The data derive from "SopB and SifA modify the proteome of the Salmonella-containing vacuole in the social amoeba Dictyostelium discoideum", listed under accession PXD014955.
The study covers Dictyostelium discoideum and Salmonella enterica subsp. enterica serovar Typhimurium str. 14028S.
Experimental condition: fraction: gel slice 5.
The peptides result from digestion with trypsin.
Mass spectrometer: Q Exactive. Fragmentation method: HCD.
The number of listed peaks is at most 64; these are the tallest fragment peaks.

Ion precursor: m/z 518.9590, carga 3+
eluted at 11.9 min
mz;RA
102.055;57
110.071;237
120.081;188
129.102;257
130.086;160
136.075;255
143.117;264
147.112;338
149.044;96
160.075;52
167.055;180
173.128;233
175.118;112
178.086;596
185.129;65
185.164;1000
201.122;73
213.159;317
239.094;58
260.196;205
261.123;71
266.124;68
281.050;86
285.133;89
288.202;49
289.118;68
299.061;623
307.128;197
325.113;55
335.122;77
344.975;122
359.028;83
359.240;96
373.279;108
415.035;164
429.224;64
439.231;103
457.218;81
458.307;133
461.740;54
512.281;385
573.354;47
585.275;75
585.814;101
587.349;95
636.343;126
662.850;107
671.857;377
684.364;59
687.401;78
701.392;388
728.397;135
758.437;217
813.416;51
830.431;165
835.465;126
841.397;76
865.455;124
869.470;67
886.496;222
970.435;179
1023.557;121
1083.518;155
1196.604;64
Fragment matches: 147.112 is y1 +K, 260.196 is y2 +L, 373.279 is y3 +L, 573.354 is y5 +AE, 687.401 is y6 +N, 758.437 is y7 +A, 886.496 is y8 +Q, 1023.557 is y9 +H, 512.281 is y9^2+, 585.814 is y10^2+ +F, 636.343 is y11^2+ +T, 671.857 is y12^2+ +A, 728.397 is y13^2+ +L, 213.159 is b2 +VL, 129.102 is y1-H2O, 130.086 is y1-NH3, 869.470 is y8-NH3, 662.850 is y12-H2O^2+, 185.164 is a2, 185.129 is int(LA), 266.124 is int(HQ), 285.133 is int(FH), 457.218 is int(ATFH), 102.055 is immonium E, 110.071 is immonium H, 120.081 is immonium F
Hits:
* VLATFHQANAELLK, probability 0.99
Chemical formula: C71H115N19O20
Theoretical neutral mass: 1553.8566 Da
Error: -0.9 ppm
Matched intensity: 48%
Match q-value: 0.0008
From protein: Delta-1-pyrroline-5-carboxylate dehydrogenase, mitochondrial (DDB_G0283293, Q54RA2)
Residues the ladder does not order: A10-E11